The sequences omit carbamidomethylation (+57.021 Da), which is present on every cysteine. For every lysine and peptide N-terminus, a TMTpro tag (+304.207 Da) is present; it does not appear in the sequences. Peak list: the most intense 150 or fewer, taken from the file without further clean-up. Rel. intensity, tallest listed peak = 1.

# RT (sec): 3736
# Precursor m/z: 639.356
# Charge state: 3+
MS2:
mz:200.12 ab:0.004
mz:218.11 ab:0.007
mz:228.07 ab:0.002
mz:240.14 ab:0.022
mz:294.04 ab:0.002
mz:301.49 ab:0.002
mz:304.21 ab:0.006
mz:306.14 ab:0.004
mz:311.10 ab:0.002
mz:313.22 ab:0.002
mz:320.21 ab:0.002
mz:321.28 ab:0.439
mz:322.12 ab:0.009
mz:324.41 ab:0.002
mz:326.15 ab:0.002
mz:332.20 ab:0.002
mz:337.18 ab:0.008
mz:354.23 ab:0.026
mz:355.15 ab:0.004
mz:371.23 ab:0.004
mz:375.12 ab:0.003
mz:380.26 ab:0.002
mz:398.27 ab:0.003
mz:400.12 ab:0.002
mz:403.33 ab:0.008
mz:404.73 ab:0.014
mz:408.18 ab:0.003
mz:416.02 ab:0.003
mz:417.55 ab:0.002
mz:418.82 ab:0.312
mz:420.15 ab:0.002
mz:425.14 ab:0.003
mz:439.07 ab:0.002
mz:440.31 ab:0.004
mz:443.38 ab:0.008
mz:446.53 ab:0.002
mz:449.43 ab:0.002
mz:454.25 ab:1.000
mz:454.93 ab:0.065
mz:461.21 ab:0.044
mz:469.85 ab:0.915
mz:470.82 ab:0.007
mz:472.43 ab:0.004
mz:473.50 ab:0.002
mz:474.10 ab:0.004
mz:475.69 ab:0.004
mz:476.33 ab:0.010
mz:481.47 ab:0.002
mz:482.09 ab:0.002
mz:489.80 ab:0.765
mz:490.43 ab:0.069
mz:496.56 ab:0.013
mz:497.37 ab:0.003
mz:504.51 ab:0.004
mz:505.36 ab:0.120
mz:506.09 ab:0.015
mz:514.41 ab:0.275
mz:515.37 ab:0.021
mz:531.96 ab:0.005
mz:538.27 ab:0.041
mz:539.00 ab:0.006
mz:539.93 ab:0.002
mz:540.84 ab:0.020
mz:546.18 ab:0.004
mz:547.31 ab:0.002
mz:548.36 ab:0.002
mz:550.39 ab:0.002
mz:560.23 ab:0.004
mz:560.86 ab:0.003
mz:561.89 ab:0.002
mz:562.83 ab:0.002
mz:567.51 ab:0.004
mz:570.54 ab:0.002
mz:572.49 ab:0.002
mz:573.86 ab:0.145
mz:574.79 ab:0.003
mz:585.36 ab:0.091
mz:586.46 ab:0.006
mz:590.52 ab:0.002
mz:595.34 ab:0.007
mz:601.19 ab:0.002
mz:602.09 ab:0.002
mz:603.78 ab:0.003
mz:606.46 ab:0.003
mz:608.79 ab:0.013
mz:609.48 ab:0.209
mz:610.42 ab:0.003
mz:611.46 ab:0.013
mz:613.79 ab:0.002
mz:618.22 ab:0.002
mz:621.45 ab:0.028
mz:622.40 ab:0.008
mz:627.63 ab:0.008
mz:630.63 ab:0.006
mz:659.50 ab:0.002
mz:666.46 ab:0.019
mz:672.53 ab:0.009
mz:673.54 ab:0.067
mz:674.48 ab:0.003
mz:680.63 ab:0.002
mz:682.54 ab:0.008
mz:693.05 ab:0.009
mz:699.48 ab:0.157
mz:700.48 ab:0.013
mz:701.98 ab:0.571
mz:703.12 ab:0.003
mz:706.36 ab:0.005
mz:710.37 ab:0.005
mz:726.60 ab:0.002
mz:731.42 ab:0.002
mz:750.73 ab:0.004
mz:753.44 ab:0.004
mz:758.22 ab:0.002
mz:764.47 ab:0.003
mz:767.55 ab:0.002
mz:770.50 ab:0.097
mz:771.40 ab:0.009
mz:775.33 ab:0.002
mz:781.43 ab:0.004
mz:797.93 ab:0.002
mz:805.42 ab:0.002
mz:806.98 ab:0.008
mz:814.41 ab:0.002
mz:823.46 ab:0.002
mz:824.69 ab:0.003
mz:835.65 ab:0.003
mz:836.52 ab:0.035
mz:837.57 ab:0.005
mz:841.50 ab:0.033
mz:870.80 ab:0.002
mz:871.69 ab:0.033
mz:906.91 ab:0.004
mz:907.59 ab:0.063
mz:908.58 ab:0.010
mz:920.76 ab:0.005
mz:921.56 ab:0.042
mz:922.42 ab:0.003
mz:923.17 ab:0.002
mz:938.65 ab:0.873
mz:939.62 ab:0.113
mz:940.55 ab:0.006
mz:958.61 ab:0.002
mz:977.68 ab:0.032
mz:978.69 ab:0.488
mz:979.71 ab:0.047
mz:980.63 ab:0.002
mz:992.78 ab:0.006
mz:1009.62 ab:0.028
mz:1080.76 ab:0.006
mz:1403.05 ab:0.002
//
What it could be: {"TVPAYAAPAANAPLER": "99%"}
Mods: only the fixed ones | Calculated monoisotopic mass: 1915.0488 Da | Share of listed intensity explained: 85% | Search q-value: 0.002 | Organism: Streptomyces venezuelae | Measured neutral mass: 1915.046 Da | Order not fixed by the main ion series: T1-A4, P13-E15
Labelled peaks: 418.82 -> b5^2+ | 454.25 -> b6^2+ | 469.85 -> y9^2+ | 489.80 -> b7^2+ | 505.36 -> y10^2+ or b2 | 514.41 -> y4 | 515.37 -> y4 isotope | 538.27 -> b8^2+ | 540.84 -> y11^2+ | 573.86 -> b9^2+ | 585.36 -> y5 | 586.46 -> y5 isotope | 609.48 -> b10^2+ | 673.54 -> b4 | 674.48 -> b4 isotope | 699.48 -> y6 | 700.48 -> y6 isotope | 701.98 -> b12^2+ | 770.50 -> y7 | 771.40 -> y7 isotope | 836.52 -> b5 | 837.57 -> b5 isotope | 841.50 -> y8 | 871.69 -> b15^2+ | 907.59 -> b6 | 908.58 -> b6 isotope | 921.56 -> y9-NH3 | 922.42 -> y9-NH3 isotope | 938.65 -> y9 | 939.62 -> y9 isotope | 978.69 -> b7 | 979.71 -> b7 isotope | 1009.62 -> y10

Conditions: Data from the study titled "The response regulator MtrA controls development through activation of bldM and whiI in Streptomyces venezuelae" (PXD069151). Species: Streptomyces venezuelae. The study asks how the response regulator MtrA controls development in Streptomyces venezuelae, whose deletion mutant is bald on R2YE but sporulates on MYM agar. Wild-type and mtrA deletion strains were grown on MYM or R2YE (without glucose) agar and compared by TMT-multiplexed proteomics. Conditions of this sample: strain: NRRL B-65442; material: mycelium from agar colonies; time: 5 days; mixed channels: wild type and mtrA deletion, each on MYM agar and R2YE agar; genome: NZ_CP018074.1. The protease used was trypsin. Data were collected with CID fragmentation on Orbitrap Eclipse. Fragment m/z values are accurate only to about 0.5.